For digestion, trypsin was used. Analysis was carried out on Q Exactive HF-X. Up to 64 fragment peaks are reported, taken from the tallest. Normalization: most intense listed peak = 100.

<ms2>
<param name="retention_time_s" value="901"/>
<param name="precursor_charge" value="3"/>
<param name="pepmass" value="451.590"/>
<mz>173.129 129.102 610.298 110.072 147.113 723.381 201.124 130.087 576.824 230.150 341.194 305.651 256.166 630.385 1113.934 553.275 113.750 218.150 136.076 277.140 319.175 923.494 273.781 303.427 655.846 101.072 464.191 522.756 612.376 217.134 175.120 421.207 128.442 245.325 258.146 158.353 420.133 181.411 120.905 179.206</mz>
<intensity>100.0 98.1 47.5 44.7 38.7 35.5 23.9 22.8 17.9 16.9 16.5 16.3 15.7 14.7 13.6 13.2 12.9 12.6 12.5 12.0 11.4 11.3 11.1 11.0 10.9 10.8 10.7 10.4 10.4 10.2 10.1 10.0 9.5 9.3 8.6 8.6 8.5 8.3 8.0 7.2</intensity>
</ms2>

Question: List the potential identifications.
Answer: TVTKTVIGPDGHK, probability 0.99

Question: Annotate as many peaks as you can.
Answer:
- 110.072: Imm-H
- 129.102: y1-H2O+
- 130.087: y1-NH3+
- 147.113: y1+
- 173.129: a2+
- 201.124: b2+
- 230.150: int(TK)
- 277.140: y5++
- 305.651: y6++
- 341.194: y3+
- 553.275: y5+
- 576.824: y11++
- 610.298: y6+
- 612.376: b6-H2O+
- 630.385: b6+
- 723.381: y7+
- 923.494: y9+

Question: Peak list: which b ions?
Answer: b2 and b6.

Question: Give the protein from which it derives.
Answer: Fibrinogen alpha chain (FGA, P02671, Homo sapiens), residues 464 to 476.

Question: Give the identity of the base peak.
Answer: mz=173.129; ion=a2+; description=the first 2 residues (TV), charge 1+, minus CO